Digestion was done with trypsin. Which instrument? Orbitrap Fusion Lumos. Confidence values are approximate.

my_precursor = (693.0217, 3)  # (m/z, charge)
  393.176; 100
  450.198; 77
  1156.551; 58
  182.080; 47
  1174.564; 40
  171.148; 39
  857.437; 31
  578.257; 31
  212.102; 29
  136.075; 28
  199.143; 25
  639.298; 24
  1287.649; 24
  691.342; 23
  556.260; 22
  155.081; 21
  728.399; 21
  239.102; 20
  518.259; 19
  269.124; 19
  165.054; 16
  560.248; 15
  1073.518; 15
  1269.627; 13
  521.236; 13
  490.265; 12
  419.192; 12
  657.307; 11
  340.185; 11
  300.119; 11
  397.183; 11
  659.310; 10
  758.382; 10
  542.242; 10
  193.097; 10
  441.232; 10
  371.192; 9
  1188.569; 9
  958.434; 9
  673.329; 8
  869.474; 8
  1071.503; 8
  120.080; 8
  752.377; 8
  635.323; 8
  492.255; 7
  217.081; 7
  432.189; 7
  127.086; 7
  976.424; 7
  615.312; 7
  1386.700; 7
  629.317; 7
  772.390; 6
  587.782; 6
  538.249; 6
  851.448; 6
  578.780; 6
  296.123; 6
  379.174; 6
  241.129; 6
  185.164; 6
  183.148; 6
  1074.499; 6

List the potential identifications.
#1 VVGDFPIETDTIVIGAGPGGY (99%)

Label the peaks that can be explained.
ion	m/z
y_1	182.080
y_2	239.102
y_3	296.123
y_4	393.176
y_5	450.198
y_6	521.236
y_7	578.257
y_8	691.342
b_2	199.143
b_4	371.192
b_5	518.259
b_6	615.312
b_7	728.399
b_8	857.437
b_10	1073.518
b_11	1174.564
b_12	1287.649
b_13	1386.700
b_11-H2O	1156.551
b_12-H2O	1269.627
a_2	171.148
a_5	490.265
int. GP-CO	127.086
int. GP	155.081
int. GPG	212.102
int. TD	217.081
int. GPGG	269.124
int. PIE	340.185
int. VGDF	419.192
int. PIET	441.232
int. PIETD	556.260
int. PIETDT	657.307
imm. F	120.080
imm. Y	136.075

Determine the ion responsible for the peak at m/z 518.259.
Identity of m/z 518.259: b_5 - the first 5 residues (VVGDF), charge 1+.

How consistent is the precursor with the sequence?
Taking 693.0211 as the calculated m/z, the error equals +0.8 ppm.

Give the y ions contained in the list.
y1, y2, y3, y4, y5, y6, y7 and y8.

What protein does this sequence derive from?
Dihydrolipoyl dehydrogenase (pdhD, P0A0E8), residues 2 to 22; number of other genes with the same peptide: 4.